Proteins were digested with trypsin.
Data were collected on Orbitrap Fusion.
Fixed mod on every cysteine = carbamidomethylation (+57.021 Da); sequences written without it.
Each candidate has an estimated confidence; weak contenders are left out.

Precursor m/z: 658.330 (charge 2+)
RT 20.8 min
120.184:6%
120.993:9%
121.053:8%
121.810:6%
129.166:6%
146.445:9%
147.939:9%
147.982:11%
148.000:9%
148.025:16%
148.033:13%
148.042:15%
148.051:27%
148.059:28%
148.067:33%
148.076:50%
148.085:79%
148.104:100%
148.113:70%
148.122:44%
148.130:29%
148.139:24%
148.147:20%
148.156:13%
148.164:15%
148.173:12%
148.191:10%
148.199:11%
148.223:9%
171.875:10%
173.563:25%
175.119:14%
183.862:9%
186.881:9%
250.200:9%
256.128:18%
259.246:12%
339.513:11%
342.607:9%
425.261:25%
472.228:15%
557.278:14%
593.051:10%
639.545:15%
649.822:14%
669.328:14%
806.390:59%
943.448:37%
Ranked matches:
* TTAVHHEDHLR: 99%
Chemical formula: C55H86N20O18; Calculated mass: 1314.6429 Da; Bond coverage: 6 of 10; Observed mass: 1314.645 Da; Stretches of unproven order: A3-V4, E7-D8, H9-L10
Explained peaks:
175.119,y(1)+
425.261,y(3)+
669.328,y(5)+
806.390,y(6)+
943.448,y(7)+
472.228,y(7)++
557.278,y(9)++
256.128,b(3)-H2O+